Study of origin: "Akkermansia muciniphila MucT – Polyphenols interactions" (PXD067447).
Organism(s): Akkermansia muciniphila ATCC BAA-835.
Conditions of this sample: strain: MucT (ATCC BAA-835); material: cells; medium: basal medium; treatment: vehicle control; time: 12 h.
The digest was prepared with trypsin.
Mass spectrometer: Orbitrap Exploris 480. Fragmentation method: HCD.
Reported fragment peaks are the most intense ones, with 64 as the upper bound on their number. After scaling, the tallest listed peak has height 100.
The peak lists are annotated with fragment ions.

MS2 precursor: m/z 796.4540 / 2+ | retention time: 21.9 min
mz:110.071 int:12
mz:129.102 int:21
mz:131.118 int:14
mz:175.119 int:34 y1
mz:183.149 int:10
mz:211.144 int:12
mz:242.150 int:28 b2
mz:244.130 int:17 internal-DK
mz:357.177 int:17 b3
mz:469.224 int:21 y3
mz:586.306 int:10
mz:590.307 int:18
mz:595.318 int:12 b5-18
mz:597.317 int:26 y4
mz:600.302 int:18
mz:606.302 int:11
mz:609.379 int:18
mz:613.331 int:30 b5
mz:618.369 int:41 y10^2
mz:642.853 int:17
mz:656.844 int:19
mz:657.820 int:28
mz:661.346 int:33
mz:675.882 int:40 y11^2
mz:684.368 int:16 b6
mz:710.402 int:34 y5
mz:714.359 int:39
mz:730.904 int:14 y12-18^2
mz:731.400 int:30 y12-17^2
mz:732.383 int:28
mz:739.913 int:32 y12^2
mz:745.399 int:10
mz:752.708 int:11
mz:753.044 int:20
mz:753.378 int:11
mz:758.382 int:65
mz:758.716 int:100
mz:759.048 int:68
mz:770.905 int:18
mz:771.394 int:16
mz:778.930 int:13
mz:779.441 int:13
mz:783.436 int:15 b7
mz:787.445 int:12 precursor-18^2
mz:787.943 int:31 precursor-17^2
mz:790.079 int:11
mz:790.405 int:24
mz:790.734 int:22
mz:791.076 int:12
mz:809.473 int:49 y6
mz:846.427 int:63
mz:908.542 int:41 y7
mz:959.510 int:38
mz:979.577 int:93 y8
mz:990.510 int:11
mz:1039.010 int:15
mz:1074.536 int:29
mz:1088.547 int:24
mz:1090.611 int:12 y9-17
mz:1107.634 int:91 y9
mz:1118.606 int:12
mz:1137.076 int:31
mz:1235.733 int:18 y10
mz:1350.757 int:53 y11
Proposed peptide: IQDKQAVVLKYMR
Reliability: secure, 99%
Other possibilities: none close
Precursor mass error: +1.2 ppm | Explained intensity: 46% | Bond coverage: 11 of 12